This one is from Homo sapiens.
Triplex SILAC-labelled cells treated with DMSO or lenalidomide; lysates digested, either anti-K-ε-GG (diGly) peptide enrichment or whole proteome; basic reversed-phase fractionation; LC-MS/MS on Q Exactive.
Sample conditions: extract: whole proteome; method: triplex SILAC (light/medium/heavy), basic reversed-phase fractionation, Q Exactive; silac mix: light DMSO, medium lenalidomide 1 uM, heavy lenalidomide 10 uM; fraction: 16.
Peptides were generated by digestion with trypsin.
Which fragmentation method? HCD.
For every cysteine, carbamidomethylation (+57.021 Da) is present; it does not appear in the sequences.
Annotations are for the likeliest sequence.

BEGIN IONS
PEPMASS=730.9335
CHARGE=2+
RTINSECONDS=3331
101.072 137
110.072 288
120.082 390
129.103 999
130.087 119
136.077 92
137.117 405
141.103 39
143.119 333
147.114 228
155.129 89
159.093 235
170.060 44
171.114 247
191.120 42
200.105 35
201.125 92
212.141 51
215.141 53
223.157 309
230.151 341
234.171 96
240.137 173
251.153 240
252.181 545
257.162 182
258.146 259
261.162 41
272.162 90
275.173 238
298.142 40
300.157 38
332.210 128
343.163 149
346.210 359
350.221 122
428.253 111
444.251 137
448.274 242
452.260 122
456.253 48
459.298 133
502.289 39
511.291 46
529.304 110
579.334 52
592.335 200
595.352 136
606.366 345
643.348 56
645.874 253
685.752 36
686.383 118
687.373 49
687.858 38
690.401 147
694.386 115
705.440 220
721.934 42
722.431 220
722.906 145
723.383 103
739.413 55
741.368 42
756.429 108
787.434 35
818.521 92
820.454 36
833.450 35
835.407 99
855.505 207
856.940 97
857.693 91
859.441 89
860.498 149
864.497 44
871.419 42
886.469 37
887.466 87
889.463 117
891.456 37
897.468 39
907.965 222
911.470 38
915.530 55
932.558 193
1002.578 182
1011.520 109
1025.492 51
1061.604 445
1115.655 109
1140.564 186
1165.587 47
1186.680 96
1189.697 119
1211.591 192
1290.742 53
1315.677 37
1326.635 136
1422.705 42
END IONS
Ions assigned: 129.103 -> y1-H2O, 1061.604 -> y9, 120.082 -> immonium F, 346.210 -> y3, 606.366 -> y5, 143.119 -> a2, 258.146 -> y2-NH3, 645.874 -> y11 2+, 171.114 -> b2, 275.173 -> y2, 147.114 -> y1, 705.440 -> y6, 722.431 -> p-NH3 2+, 855.505 -> b8, 932.558 -> y8, 1002.578 -> b9, 257.162 -> y2-H2O, 101.072 -> immonium Q, 595.352 -> y10 2+, 459.298 -> y4, 1189.697 -> y10, 130.087 -> y1-NH3, 428.253 -> b8 2+, 529.304 -> b5, 1115.655 -> b10, 756.429 -> b7, 1186.680 -> b11, 818.521 -> y7, 272.162 -> b3, 643.348 -> b6, 915.530 -> y8-NH3, 739.413 -> b7-NH3, 1290.742 -> y11, 511.291 -> b5-H2O, 721.934 -> p-H2O 2+
Best candidate: GLTKENLVFLAQK
Probability: 99%
Other candidates: none found
Modifications: none
Error: +8.6 ppm
Bond coverage: 11 of 12
Neutral mass: 1459.852 Da
Order not fixed by the main ion series: G1-L2